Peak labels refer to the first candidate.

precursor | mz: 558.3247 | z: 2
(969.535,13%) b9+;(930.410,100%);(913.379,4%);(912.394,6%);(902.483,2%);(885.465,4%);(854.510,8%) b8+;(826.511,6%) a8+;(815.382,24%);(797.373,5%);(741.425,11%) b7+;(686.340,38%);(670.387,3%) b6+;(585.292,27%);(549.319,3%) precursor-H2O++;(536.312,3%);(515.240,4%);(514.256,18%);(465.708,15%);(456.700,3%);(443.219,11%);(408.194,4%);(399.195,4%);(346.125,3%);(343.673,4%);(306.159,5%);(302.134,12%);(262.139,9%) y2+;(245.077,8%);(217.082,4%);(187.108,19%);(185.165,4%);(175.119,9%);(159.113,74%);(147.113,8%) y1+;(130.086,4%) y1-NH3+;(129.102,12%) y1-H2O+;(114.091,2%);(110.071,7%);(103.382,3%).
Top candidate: TLREIGALDK (probable, 90%)
Modifications: none; Elemental formula: C48H86N14O16; Calculated mass: 1114.6346 Da; Bond coverage: 4 of 9; Organism: Akkermansia muciniphila; Measured neutral mass: 1114.635 Da; Order not shown by the fragments: T1-G6

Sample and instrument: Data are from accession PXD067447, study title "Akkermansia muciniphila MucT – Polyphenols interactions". organism=Akkermansia muciniphila ATCC BAA-835. Enzymatic digestion was performed using trypsin. The measurements used Orbitrap Exploris 480 as the mass spectrometer and HCD for fragmentation.